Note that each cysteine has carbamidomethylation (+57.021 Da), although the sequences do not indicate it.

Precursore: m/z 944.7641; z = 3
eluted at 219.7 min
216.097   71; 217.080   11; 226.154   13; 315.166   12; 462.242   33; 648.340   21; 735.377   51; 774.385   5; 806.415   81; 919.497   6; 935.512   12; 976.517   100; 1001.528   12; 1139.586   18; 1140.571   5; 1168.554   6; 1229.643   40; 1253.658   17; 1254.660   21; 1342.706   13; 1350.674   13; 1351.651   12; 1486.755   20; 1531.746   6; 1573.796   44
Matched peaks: internal TD (217.080) | y3 (462.242) | y5 (648.340) | y6 (735.377) | y7 (806.415) | y8 (919.497) | y9 (976.517) | y10 (1139.586)
Ranking: {"FTDEAQALEWANDSDYGLASSVWTR": "fairly confident, 90%"}
Modified residues: none; Chemical formula: C125H178N32O44; Error: +1.1 ppm; Bond coverage: 7 of 24; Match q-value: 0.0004

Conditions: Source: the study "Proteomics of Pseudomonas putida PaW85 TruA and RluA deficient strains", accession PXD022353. Material from Pseudomonas putida KT2440 was analysed. The sample: strain: PaW85 (KT2440 isogenic); material: whole cells; genotype: wild type; medium: M9 glucose + casamino acids; time: mid-log phase. Proteins were subjected to digestion with trypsin. The instrument was LTQ Orbitrap XL.